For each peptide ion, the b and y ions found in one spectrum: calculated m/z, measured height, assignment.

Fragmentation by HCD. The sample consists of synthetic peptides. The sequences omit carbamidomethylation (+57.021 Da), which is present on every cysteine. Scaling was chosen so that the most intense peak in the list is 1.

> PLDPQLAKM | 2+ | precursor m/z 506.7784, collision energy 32
1) 150.058 ... 0.27 <y1>
2) 211.144 ... 0.28 <b2>
3) 278.153 ... 0.32 <y2>
4) 326.171 ... 0.68 <b3>
5) 344.197 ... 0.04 <y6^2>
6) 349.190 ... 0.12 <y3>
7) 423.224 ... 0.02 <b4>
8) 462.274 ... 0.12 <y4>
9) 551.282 ... 0.25 <b5>
10) 590.333 ... 0.05 <y5>
11) 664.366 ... 0.19 <b6>
12) 687.386 ... 1.00 <y6>
13) 735.404 ... 0.17 <b7>
14) 802.413 ... 0.37 <y7>
15) 915.497 ... 0.23 <y8>

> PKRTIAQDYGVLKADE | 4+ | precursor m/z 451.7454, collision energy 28
1) 148.060 ... 0.07 <y1>
2) 226.155 ... 0.01 <b2>
3) 263.087 ... 0.01 <y2>
4) 288.155 ... 0.04 <y5^2>
5) 304.175 ... 0.03 <b8^3>
6) 334.124 ... 0.02 <y3>
7) 334.216 ... 0.04 <b6^2>
8) 337.690 ... 0.02 <y6^2>
9) 398.245 ... 0.12 <b7^2>
10) 455.759 ... 1.00 <b8^2>
11) 462.219 ... 0.21 <y4>
12) 537.291 ... 0.12 <b9^2>
13) 552.974 ... 0.05 <b15^3>
14) 565.801 ... 0.81 <b10^2>
15) 569.641 ... 0.01 <y15^3>
16) 575.304 ... 0.48 <y5>
17) 596.388 ... 0.02 <b5>
18) 615.336 ... 0.11 <b11^2>
19) 667.425 ... 0.02 <b6>
20) 671.878 ... 0.02 <b12^2>
21) 674.372 ... 0.06 <y6>
22) 731.393 ... 0.13 <y7>
23) 910.510 ... 0.02 <b8>

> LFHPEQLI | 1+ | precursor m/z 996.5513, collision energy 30
1) 132.102 ... 0.03 <y1>
2) 373.245 ... 0.09 <y3>
3) 398.219 ... 1.00 <b3>
4) 599.340 ... 0.60 <y5>
5) 624.314 ... 0.14 <b5>
6) 736.399 ... 0.22 <y6>
7) 752.373 ... 0.28 <b6>
8) 865.457 ... 0.24 <b7>
9) 883.467 ... 0.04 <y7>